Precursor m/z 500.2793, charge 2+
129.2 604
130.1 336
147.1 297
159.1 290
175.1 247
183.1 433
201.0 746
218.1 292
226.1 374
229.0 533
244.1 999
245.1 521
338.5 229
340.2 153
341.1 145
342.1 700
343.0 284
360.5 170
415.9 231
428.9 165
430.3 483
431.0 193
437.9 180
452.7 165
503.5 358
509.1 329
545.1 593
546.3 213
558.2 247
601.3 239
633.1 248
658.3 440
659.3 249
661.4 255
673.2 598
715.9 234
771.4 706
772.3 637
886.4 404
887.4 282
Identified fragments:
mz,ion
147.1,y1
244.1,y2
430.3,y3
545.1,y4
658.3,y5
771.4,y6
886.4,y7
229.0,b2
342.1,b3
226.1,y2-H2O
201.0,a2
159.1,imm. W
546.3,y4 13C
659.3,y5 13C
887.4,y7 13C
Putative peptide: LDLLDWPK [almost certain]
Explained intensity: 49%
Protein's organism: Xenopus laevis
Neutral mass: 998.544 Da

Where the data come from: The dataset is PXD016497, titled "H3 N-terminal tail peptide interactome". The sample comes from Xenopus laevis. The sample: material: egg extract; extract: biotinylated H3.3 N-terminal tail peptide pull-down, streptavidin beads. Protease used: trypsin. Spectra from Orbitrap Fusion, fragmentation method HCD. MS2 resolution: low (0.5 m/z tolerance).